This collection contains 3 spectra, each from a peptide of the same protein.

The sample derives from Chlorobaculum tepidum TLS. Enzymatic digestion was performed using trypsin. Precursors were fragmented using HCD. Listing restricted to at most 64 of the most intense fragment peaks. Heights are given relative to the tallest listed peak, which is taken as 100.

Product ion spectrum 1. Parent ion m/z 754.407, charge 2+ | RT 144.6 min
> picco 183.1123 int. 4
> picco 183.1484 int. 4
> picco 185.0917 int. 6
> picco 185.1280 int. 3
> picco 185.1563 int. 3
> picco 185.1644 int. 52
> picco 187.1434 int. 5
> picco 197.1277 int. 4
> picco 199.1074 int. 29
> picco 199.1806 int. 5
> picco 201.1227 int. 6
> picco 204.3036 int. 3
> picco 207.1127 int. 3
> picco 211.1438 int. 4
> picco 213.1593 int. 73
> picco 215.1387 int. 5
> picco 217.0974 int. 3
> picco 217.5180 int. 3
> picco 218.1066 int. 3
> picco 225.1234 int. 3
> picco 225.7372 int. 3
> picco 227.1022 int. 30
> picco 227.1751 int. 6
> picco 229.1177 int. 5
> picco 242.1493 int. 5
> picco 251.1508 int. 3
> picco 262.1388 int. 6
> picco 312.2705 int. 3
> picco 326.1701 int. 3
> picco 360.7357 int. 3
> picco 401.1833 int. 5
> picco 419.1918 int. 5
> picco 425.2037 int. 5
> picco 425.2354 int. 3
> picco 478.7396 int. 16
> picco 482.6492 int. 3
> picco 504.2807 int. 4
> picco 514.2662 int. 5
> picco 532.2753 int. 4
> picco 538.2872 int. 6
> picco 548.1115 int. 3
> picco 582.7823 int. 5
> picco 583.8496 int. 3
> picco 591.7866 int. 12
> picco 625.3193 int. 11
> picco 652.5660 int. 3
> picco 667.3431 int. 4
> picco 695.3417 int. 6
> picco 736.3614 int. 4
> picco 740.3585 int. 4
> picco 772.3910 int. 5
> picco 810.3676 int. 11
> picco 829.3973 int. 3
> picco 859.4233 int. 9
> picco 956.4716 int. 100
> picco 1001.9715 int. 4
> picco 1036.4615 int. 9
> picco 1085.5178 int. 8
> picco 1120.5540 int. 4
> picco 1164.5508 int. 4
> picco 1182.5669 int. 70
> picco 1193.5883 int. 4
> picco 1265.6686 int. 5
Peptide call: VLIPEPSFSLYDK, 0.99
Identified fragments:
ion	m/z
SL-H2O internal	183.11
IP-CO internal	183.15
PS internal	185.09
a2	185.16
PE-CO internal	199.11
LI-CO internal	199.18
SL internal	201.12
IP internal	211.14
b2	213.16
PE internal	227.10
LI internal	227.18
y2	262.14
PSFS internal	419.19
y3	425.20
y8^2	478.74
PSFSL internal	532.28
y4	538.29
y10-H2O^2	582.78
y10^2	591.79
y5	625.32
PSFSLY internal	695.34
y6	772.39
y7	859.42
y8	956.47
y9	1085.52
y10-H2O	1164.55
y10	1182.57

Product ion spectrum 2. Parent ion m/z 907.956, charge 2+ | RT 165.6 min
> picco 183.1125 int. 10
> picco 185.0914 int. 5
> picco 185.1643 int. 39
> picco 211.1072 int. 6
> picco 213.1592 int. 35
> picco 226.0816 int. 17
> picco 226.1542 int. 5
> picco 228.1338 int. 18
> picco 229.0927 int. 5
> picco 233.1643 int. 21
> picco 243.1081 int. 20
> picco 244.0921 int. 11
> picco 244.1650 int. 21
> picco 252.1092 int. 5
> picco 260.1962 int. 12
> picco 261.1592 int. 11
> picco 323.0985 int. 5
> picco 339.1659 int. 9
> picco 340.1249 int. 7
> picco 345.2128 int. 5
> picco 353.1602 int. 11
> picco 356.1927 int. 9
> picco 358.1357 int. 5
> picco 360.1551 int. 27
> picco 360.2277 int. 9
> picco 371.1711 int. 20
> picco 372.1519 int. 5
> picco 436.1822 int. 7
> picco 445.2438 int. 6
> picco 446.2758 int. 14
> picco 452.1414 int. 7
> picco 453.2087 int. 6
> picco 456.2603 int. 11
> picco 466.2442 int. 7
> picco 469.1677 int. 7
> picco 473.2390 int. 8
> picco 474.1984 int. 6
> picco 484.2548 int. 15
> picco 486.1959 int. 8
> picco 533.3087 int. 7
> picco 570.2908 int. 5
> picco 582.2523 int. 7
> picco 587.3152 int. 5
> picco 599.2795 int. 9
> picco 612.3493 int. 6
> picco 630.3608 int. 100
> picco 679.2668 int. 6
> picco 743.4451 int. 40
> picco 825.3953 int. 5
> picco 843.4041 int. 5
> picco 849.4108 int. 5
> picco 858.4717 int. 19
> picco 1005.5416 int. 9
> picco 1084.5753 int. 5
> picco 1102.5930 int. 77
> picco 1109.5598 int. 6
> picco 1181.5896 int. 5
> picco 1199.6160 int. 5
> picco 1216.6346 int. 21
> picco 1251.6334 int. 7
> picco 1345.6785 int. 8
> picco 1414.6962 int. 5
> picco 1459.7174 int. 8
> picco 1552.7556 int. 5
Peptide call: LNQNENPFDLPSWLK, 0.99
Identified fragments:
ion	m/z
PS internal	185.09
b2-NH3	211.11
NE-H2O internal	226.08
b2	228.13
NQ internal	243.11
NE internal	244.09
y2	260.20
b3-NH3	339.17
NEN-H2O internal	340.12
PSW-H2O internal	353.16
b3	356.19
NEN internal	358.14
PFD internal	360.16
PSW internal	371.17
QNE internal	372.15
y3	446.28
b4-NH3	453.21
PFDL internal	473.24
NPFD internal	474.20
LPSW internal	484.25
NQNE internal	486.20
y4	533.31
PFDLP internal	570.29
b5-NH3	582.25
b5	599.28
y5-H2O	612.35
y5	630.36
y6	743.45
y7	858.47
y8	1005.54
y9-H2O	1084.58
y9	1102.59
y10-NH3	1199.62
y10	1216.63
y11	1345.68
y12	1459.72

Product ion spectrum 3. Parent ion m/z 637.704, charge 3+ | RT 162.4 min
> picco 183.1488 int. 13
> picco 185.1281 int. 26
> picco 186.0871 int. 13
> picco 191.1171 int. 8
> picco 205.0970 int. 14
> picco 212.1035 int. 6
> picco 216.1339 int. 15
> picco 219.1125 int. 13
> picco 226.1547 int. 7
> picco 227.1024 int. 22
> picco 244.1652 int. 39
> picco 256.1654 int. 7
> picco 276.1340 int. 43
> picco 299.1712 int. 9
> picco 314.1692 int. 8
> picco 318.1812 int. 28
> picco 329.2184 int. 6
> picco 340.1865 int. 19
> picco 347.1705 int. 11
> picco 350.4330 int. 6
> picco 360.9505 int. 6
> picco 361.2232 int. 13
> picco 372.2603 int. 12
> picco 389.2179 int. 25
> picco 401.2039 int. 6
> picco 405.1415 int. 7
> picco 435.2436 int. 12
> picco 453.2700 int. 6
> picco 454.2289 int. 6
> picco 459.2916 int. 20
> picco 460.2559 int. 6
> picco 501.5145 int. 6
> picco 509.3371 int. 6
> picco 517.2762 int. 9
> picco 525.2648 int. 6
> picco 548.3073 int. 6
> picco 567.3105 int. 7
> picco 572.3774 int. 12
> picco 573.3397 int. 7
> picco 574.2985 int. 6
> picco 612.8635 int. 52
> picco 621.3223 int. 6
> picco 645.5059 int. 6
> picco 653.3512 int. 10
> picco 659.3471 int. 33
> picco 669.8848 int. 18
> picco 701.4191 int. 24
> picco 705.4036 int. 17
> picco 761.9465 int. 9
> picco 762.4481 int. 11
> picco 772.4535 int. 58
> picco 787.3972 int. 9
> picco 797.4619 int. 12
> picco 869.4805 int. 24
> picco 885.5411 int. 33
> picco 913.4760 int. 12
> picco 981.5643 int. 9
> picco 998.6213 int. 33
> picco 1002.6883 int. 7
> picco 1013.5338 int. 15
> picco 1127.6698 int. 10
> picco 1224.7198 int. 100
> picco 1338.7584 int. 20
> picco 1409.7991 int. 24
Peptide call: IGFAIANPELLAEISKPK, 0.99
Identified fragments:
ion	m/z
AI internal	185.13
AN internal	186.09
FA-CO internal	191.12
GF internal	205.10
NP internal	212.10
SK internal	216.13
FA internal	219.11
y2-H2O	226.15
PE internal	227.10
y2	244.17
AIA internal	256.17
GFA internal	276.13
IAN internal	299.17
LAE internal	314.17
b3	318.18
ISK internal	329.22
PEL internal	340.19
a4	361.22
y3	372.26
b4	389.22
AEIS internal	401.20
PELL internal	453.27
NPEL internal	454.23
y4	459.29
y5	572.38
b6	573.34
y11^2	612.86
PELLAE internal	653.35
y12^2	669.88
y6	701.42
y13^2	705.40
y14^2	761.95
y14^2 13C	762.45
y7	772.45
y15^2	797.46
y8	885.54
b9	913.48
y9	998.62
y10	1127.67
y11	1224.72
y12	1338.76
y13	1409.80

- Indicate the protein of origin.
  Histidinol-phosphate aminotransferase (hisC, Q8KD01).

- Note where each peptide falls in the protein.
  LNQNENPFDLPSWLK (24-38), VLIPEPSFSLYDK (100-112), IGFAIANPELLAEISKPK (220-237).

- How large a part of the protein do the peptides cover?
  The sequence coverage is 46 of 348 residues, equal to 13%.